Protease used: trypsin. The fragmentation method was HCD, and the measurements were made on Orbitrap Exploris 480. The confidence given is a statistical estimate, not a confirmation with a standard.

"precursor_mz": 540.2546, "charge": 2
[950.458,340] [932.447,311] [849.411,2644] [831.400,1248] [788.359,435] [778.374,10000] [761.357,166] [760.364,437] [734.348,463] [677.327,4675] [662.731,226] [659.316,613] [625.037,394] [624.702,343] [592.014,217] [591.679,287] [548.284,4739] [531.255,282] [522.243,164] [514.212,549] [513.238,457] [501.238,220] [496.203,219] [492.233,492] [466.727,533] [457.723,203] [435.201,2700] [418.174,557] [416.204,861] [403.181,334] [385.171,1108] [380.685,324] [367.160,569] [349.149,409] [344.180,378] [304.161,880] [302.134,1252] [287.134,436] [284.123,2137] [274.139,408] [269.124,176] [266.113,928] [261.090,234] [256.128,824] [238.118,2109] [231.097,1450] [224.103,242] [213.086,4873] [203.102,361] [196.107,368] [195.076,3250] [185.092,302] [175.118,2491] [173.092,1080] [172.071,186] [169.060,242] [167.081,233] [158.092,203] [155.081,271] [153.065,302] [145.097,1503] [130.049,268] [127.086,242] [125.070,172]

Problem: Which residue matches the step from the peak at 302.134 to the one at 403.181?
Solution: The separation is 101.047, consistent with threonine (T) at residue mass 101.048.

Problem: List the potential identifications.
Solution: [Acetyl]-STATEIMER
Estimated probability: 99%

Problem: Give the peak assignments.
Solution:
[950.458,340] [y8] [932.447,311] [y8-H2O] [849.411,2644] [y7] [831.400,1248] [y7-H2O] [788.359,435] [?] [778.374,10000] [y6] [761.357,166] [?] [760.364,437] [y6-H2O] [734.348,463] [?] [677.327,4675] [y5] [662.731,226] [?] [659.316,613] [y5-H2O] [625.037,394] [?] [624.702,343] [?] [592.014,217] [?] [591.679,287] [?] [548.284,4739] [y4] [531.255,282] [?] [522.243,164] [?] [514.212,549] [b5-H2O] [513.238,457] [?] [501.238,220] [?] [496.203,219] [?] [492.233,492] [?] [466.727,533] [y8-H2O++] [457.723,203] [?] [435.201,2700] [y3] [418.174,557] [y3-NH3] [416.204,861] [y7-H2O++] [403.181,334] [b4] [385.171,1108] [b4-H2O] [380.685,324] [y6-H2O++] [367.160,569] [?] [349.149,409] [?] [344.180,378] [int. TEI] [304.161,880] [y2] [302.134,1252] [b3] [287.134,436] [y2-NH3] [284.123,2137] [b3-H2O] [274.139,408] [a3] [269.124,176] [?] [266.113,928] [?] [261.090,234] [int. ME] [256.128,824] [?] [238.118,2109] [?] [231.097,1450] [b2] [224.103,242] [?] [213.086,4873] [b2-H2O] [203.102,361] [a2] [196.107,368] [?] [195.076,3250] [?] [185.092,302] [?] [175.118,2491] [y1] [173.092,1080] [int. TA] [172.071,186] [?] [169.060,242] [?] [167.081,233] [?] [158.092,203] [y1-NH3] [155.081,271] [int. TA-H2O] [153.065,302] [?] [145.097,1503] [int. TA-CO] [130.049,268] [b1] [127.086,242] [?] [125.070,172] [?]